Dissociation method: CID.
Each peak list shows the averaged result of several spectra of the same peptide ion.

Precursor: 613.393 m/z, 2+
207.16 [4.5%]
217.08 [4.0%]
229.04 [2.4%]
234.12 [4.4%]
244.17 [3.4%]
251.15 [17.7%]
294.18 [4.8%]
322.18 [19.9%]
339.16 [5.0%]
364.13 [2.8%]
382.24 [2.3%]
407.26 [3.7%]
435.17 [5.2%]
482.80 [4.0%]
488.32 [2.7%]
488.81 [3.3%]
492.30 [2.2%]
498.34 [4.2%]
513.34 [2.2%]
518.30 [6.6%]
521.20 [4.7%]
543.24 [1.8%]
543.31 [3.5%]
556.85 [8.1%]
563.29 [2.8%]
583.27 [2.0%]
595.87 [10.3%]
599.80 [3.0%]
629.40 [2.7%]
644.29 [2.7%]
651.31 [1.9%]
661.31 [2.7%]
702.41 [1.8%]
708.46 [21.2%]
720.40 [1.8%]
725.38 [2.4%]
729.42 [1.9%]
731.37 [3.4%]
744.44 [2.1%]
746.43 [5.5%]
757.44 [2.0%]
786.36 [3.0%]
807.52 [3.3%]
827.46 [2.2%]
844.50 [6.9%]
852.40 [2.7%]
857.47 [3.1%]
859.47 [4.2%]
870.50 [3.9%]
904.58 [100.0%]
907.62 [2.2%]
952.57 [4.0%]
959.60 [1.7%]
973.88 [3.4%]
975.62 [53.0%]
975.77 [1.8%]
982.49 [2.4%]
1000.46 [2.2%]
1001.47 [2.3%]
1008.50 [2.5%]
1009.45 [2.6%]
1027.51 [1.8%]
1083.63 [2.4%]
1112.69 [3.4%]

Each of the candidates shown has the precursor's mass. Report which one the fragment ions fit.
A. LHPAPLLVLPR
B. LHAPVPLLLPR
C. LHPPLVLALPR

Choice B (LHAPVPLLLPR). Matched fragment ions of the b and y series: 7 for A, 11 for B and 5 for C.

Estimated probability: 0.99
Explained peaks: 498.34 y4; 708.46 y6; 807.52 y7; 904.58 y8; 975.62 y9; 488.32 y9²⁺; 1112.69 y10; 556.85 y10²⁺; 251.15 b2; 322.18 b3; 518.30 b5; 294.18 a3; 407.26 internal PVPL